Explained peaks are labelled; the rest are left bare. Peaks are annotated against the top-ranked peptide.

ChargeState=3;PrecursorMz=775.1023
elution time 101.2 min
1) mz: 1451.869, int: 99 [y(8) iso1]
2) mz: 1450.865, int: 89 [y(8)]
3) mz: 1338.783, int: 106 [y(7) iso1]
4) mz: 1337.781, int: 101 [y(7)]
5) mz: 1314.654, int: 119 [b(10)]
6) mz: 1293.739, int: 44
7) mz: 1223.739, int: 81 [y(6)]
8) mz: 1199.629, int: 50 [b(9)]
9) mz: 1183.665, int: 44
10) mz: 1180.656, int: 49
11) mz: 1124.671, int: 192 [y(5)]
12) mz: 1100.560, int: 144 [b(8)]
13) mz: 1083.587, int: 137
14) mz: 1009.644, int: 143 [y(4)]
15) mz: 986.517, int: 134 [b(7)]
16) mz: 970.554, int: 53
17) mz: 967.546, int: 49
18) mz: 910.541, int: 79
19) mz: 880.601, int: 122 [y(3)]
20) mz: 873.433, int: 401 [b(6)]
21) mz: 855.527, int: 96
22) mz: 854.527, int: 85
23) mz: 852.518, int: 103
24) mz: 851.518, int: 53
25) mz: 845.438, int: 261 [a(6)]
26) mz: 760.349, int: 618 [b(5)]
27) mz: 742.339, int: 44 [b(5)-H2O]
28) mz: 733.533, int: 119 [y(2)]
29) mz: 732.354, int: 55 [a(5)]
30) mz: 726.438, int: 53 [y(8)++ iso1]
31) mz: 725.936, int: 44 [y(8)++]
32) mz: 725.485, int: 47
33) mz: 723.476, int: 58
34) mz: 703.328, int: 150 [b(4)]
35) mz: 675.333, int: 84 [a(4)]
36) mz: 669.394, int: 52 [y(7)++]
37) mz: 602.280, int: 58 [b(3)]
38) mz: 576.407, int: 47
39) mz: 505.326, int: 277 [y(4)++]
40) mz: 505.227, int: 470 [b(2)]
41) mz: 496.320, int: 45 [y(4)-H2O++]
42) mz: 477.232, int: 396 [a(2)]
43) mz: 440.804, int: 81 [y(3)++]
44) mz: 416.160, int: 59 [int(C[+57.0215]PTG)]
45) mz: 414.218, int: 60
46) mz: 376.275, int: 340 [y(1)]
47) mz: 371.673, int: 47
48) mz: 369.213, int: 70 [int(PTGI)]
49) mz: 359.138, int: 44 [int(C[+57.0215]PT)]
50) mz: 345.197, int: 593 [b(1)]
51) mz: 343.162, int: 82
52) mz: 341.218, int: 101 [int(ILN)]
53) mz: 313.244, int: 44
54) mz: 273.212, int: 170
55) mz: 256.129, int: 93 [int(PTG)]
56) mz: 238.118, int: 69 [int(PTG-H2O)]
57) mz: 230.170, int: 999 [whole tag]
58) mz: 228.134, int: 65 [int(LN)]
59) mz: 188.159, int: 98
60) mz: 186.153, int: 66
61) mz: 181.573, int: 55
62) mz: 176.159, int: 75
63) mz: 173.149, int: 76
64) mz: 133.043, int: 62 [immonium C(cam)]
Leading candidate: [+229.1629]-DC[+57.0215]PTGILNVDEFK[+229.1629]K[+229.1629], 0.99
PTMs: a TMT 6/10/11-plex tag on the N-terminus, carbamidomethylation on C2, a TMT 6/10/11-plex tag on K13 and a TMT 6/10/11-plex tag on K14 | Formula: C95[13C]12H174N21[15N]3O30S | Error: -0.5 ppm | Cleavages seen: 13 of 13 | Protein's organism: Mus musculus | Precursor neutral mass: 2322.285 Da | Order not shown by the fragments: none

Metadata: The sample was taken from Mus musculus. Digestion protease: trypsin. The instrument in this experiment was Orbitrap Eclipse; ions were fragmented by HCD.